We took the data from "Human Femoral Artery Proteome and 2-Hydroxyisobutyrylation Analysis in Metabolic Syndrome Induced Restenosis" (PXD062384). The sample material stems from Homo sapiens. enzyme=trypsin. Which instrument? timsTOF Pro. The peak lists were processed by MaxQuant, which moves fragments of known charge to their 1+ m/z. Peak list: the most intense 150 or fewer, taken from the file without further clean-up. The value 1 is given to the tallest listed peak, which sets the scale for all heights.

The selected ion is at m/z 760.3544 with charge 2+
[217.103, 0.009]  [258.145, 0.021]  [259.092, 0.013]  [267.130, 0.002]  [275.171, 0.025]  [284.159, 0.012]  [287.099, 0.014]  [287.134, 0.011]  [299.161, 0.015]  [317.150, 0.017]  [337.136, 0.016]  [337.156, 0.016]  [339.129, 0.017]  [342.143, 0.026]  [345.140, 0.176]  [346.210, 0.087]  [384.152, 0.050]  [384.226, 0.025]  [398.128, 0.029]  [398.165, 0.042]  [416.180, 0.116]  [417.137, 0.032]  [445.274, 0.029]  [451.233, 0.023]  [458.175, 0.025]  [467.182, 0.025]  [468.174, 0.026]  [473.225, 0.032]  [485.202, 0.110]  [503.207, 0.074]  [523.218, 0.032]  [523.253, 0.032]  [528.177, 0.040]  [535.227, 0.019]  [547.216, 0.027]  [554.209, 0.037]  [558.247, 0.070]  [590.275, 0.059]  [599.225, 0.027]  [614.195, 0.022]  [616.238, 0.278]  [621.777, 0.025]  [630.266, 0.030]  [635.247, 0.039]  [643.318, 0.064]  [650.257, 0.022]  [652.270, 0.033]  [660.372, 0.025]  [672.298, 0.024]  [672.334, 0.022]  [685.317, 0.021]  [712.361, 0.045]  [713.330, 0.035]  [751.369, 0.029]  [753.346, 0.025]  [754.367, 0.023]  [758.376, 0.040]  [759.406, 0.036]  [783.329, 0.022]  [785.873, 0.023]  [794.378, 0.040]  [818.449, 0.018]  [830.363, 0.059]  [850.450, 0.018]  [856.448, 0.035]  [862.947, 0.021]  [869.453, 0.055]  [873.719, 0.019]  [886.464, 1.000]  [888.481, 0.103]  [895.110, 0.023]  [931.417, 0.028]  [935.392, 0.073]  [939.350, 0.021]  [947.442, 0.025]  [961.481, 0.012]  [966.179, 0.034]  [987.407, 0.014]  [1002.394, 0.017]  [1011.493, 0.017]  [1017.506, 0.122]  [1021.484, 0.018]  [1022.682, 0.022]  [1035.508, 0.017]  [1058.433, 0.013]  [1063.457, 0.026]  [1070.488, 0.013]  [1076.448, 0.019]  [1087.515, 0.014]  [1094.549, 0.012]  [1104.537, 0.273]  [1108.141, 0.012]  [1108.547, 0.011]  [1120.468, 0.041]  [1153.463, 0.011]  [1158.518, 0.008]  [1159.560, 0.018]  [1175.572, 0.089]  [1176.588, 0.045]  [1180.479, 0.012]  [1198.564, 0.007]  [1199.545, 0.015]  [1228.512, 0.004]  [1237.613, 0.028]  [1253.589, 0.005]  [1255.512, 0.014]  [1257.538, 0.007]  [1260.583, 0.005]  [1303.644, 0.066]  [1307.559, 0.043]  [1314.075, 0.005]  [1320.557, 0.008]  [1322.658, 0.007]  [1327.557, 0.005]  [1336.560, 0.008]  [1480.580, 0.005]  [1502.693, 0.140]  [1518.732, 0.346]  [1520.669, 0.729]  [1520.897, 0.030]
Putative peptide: TDQASMPENTVAQK
Confidence: confident, 99%
Competing matches: none close
Calculated mass: 1518.6984 Da
Precursor error: -2.7 ppm
Bonds covered: 9 of 13
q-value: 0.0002
Protein: Myosin-10 (MYH10, P35580)
Residues the ladder does not order: T1-D2, P7-E8, N9-T10, Q13-K14
What each peak is: 258.15 y2-17, 275.17 y2, 287.13 internal QAS, 317.15 a3, 345.14 b3, 346.21 y3, 398.17 b4-18, 416.18 b4, 445.27 y4, 485.20 b5-18, 503.21 b5, 616.24 b6-18, 643.32 y12-18^2, 660.37 y6, 869.45 y8-17, 886.46 y8, 1017.51 y9, 1087.52 y10-17, 1104.54 y10, 1175.57 y11, 1228.51 b12-17, 1303.64 y12